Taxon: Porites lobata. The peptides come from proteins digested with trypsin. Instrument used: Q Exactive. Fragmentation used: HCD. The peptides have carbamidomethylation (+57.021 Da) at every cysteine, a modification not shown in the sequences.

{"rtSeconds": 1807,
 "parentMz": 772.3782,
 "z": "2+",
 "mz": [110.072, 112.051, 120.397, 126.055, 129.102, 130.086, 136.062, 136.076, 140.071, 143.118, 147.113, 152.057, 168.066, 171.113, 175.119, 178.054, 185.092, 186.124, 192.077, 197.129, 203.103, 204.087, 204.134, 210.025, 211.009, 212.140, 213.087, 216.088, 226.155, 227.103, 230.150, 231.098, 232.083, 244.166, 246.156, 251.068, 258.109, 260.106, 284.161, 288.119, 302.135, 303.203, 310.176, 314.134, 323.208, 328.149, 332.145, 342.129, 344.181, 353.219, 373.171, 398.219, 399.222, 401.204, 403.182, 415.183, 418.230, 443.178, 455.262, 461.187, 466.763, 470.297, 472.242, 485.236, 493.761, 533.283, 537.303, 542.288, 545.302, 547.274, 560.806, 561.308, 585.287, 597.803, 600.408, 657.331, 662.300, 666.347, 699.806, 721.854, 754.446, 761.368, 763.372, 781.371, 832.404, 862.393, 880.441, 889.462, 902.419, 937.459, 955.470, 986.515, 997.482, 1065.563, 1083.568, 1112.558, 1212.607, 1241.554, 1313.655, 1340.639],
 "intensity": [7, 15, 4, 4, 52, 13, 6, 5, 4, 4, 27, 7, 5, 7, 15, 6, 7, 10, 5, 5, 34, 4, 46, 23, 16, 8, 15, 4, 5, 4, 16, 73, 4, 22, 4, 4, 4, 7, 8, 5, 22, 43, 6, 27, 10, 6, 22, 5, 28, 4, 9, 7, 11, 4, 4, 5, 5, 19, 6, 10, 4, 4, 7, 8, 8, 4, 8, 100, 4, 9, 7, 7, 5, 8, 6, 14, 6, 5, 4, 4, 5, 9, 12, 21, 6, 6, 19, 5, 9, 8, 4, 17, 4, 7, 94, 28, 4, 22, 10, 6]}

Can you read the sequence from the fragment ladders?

A neutral mass of 1542.742 Da follows from the precursor at m/z 772.3782 with charge 2+.

y ladder, starting at 19.018 for water plus a proton, read from the C-terminus:
y1 147.113: +128.095 = K
y2 204.134: +57.021 = G
y3 303.203: +99.069 = V
y4 418.230: +115.027 = D
y5 547.274: +129.044 = E
y6 662.300: +115.026 = D
y7 761.368: +99.068 = V
y8 889.462: +128.094 = K
y9 986.515: +97.053 = P
y10 1083.568: +97.053 = P
y11 1212.607: +129.039 = E
y12 1313.655: +101.048 = T
Subtract the last y ion from the whole peptide (MH+): 230.09 = a gap that fits E + T, or M + V (order open)

For the b series, read from the N-terminus and start from a proton (1.007):
b2 231.098: +230.091 = a gap that fits E + T, or M + V (order open)
b3 332.145: +101.047 = T
b4 461.187: +129.042 = E
b 997.482: +536.295 = a gap, left open
b 1241.554: +244.072 = a gap that fits D + E, or M(+15.99) + P (order open)
Taking water and the last b ion from MH+ leaves 284.18 = a gap that fits K + R (order open)

Result: <gap 230.091>TEPPKVDEDVGK, incomplete where a mass is shown.

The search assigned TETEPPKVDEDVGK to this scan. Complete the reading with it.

TE weighs 230.090, for the gap of 230.091.
Calculated mass 1542.741 Da; observed 1542.742 Da.

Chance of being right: 0.99
Assigned peaks: y1-H2O+ (129.10); y1-NH3+ (130.09); y1+ (147.11); y2-H2O+ (186.12); a2+ (203.10); y2+ (204.13); b2-H2O+ (213.09); internal PK (226.16); internal EP (227.10); b2+ (231.10); y3+ (303.20); b3-H2O+ (314.13); internal PPK (323.21); internal TEP (328.15); b3+ (332.15); y4-NH3+ (401.20); y4+ (418.23); b4-H2O+ (443.18); b4+ (461.19); internal KVDE (472.24); y9++ (493.76); y10-H2O++ (533.28); internal PPKVD (537.30); y10++ (542.29); y5+ (547.27); y11-H2O++ (597.80); y12++ (657.33); y6+ (662.30); internal PPKVDE (666.35); y13++ (721.85); y7+ (761.37); p-H2O++ (763.37); y8+ (889.46); y9+ (986.52); b9+ (997.48); y10-H2O+ (1065.56); y10+ (1083.57); y11+ (1212.61); b11+ (1241.55); y12+ (1313.66)